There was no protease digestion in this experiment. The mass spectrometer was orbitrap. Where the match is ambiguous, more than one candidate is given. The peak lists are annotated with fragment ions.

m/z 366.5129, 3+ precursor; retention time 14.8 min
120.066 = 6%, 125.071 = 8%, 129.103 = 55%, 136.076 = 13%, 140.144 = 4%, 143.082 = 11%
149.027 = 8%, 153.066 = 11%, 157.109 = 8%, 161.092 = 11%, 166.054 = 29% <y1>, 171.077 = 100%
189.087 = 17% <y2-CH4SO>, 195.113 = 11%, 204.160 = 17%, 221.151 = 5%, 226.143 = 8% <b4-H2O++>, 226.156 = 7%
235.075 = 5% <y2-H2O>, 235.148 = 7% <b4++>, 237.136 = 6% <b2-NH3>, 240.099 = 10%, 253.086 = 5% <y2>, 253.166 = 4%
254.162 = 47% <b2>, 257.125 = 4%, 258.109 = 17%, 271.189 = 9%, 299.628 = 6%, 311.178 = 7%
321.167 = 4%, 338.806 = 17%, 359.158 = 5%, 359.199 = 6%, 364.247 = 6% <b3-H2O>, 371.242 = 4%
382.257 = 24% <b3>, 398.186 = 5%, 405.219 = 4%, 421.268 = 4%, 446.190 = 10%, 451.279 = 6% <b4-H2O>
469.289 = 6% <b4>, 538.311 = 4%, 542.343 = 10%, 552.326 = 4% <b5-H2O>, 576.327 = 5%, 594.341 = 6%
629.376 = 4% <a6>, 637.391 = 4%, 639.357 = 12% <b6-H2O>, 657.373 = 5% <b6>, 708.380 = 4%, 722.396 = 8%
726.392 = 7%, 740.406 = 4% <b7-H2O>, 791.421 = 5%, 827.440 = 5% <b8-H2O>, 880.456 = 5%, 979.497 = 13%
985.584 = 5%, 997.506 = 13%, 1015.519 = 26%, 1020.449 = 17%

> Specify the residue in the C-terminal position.
Methionine, i.e. M.

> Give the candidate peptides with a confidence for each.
{"RPKSTSTSSM[Oxidation]": 0.99}

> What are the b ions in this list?
b2, b3, b4 and b6.

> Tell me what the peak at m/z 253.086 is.
You are looking at y2 at m/z 253.086, which corresponds to the last 2 residues (SM), charge 1+.

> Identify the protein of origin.
Microtubule-associated protein 4 (MAP4, P27816), residues 860 to 869.

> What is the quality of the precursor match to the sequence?
The calculated m/z equals 366.5134; accordingly, the error equals -1.3 ppm.